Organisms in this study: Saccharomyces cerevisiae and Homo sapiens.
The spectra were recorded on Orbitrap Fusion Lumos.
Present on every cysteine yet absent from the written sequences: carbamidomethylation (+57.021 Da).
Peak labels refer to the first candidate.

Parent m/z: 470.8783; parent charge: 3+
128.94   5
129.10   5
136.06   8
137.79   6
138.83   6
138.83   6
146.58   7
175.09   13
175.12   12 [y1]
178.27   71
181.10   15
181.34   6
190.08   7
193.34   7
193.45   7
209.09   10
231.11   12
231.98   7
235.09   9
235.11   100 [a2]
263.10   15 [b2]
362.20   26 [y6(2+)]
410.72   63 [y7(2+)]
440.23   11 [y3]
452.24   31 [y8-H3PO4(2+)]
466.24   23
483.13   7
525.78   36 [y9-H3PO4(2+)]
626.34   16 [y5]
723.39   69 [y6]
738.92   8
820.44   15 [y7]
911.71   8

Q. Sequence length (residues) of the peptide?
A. 11 residues long.

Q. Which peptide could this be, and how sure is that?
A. DFFT[Phospho]PPSVQHR
Match confidence: 99%

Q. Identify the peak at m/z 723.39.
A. The signal at m/z 723.39 is annotated y6: the last 6 residues (PSVQHR), charge 1+.

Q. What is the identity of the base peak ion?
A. The peak at m/z 235.11 is assigned to a2, which represents the first 2 residues (DF), charge 1+, minus CO.

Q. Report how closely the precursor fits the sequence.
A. The error is +0.1 ppm, given a calculated m/z of 470.8782.